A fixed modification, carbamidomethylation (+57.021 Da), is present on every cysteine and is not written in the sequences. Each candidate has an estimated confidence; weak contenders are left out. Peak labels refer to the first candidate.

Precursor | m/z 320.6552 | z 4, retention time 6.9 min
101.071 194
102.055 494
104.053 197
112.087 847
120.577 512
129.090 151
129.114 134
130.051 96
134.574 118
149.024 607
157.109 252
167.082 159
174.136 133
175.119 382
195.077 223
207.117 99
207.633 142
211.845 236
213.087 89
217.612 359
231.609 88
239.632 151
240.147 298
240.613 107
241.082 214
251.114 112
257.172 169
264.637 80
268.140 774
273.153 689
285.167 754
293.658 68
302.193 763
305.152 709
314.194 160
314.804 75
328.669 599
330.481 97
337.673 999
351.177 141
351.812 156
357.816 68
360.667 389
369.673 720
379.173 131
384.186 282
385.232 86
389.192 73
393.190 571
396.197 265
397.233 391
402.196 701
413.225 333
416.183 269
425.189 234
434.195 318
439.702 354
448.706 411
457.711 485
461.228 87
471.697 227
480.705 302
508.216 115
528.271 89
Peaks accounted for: 175.12 [y1]; 239.63 [y3^2]; 305.15 [y4^2]; 369.67 [y5^2]; 434.20 [y6^2]; 285.17 [b2]; 413.23 [b3]; 207.12 [b3^2]; 157.11 [y1-18]; 314.19 [y2-17]; 461.23 [y3-17]; 207.63 [y3-64^2]; 273.15 [y4-64^2]; 337.67 [y5-64^2]; 360.67 [y5-18^2]; 402.20 [y6-64^2]; 425.19 [y6-18^2]; 268.14 [b2-17]; 134.57 [b2-17^2]; 396.20 [b3-17]; 129.11 [a1]; 257.17 [a2]; 385.23 [a3]; 101.07 [imm(Q)]; 102.06 [imm(E)]; 104.05 [imm(M)]; 112.09 [imm(R-17)]
First choice: RQQEEMM[Oxidation]RR (fairly confident, 90%) / RQQEEM[Oxidation]MRR (doubtful, 10%)
Elemental formula: C48H86N20O17S2
Theoretical neutral mass: 1278.5921 Da
Error: -0.3 ppm
Explained intensity: 53%
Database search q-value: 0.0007
Species: Homo sapiens
Precursor neutral mass: 1278.592 Da
Residues whose order the peaks leave open: R1-Q2, M7-R8

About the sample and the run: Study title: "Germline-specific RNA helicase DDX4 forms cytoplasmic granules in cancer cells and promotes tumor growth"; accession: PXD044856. Species: Homo sapiens. The study examines the germline-specific RNA helicase DDX4, which forms cytoplasmic ribonucleoprotein granules in tumors, and identifies its interacting proteins. DDX4 was immunoprecipitated in duplicate and compared with a control IgG immunoprecipitation, followed by LC-MS/MS. Experimental condition: treatment: anti-DDX4 immunoprecipitation; extract: immunoprecipitate. The proteins had been digested by trypsin. Peptides were fragmented with HCD and the spectra were recorded on LTQ Orbitrap Elite.